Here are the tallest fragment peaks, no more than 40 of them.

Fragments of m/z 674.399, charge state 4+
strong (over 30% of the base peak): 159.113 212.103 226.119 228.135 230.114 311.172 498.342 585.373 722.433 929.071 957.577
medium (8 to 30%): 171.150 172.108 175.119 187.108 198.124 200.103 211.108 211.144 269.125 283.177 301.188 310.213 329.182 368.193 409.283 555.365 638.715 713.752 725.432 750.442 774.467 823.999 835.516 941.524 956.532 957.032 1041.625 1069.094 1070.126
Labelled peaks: no ion series assigned
Assignment: unassigned

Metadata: The sample was obtained from Homo sapiens. Sample details: strain: HEK293T; material: Myc-BRD4 immunoprecipitate gel band; genotype: overexpression of Myc-BRD4. The sample was digested using trypsin. MS/MS on Orbitrap Fusion Lumos, fragmentation by HCD.